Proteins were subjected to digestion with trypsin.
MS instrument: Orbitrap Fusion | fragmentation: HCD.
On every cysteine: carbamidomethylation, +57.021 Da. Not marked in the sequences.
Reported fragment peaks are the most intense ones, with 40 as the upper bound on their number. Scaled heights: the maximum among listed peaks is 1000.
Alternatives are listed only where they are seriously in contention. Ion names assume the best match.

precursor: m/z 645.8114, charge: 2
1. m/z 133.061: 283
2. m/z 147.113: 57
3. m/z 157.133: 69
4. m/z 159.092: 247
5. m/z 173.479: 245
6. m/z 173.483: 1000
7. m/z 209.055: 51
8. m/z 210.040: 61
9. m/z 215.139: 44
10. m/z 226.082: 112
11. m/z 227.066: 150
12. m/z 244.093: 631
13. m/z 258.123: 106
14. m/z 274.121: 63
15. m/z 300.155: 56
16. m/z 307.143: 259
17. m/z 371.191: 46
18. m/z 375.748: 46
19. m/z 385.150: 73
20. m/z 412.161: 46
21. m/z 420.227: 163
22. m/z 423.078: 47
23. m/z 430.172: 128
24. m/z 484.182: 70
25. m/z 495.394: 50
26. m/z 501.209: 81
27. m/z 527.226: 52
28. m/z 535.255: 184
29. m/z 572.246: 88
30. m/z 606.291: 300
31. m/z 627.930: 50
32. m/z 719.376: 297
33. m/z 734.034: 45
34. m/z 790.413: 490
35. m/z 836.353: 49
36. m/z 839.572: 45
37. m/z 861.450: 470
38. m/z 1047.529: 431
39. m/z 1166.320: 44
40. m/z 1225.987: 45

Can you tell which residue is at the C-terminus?
Lysine, written K.

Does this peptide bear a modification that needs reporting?
No, nothing to report.

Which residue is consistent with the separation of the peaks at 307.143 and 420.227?
The residue matching the gap of 113.084 is leucine or isoleucine (L/I), residue mass 113.084.

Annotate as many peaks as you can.
147.113 [y1 +K], 307.143 [y2 +C], 420.227 [y3 +L], 535.255 [y4 +D], 606.291 [y5 +A], 719.376 [y6 +I], 790.413 [y7 +A], 861.450 [y8 +A], 1047.529 [y9 +W], 244.093 [b2 +DQ], 430.172 [b3 +W], 501.209 [b4 +A], 572.246 [b5 +A], 226.082 [b2-18], 227.066 [b2-17], 412.161 [b3-18], 484.182 [b4-17], 258.123 [internal WA], 274.121 [internal LC], 300.155 [internal IAD], 371.191 [internal AIAD], 159.092 [Imm-W]

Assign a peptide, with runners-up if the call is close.
1) DQWAAIADLCK - 99%

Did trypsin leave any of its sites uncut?
Zero missed sites.

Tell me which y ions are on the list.
y1, y2, y3, y4, y5, y6, y7, y8 and y9.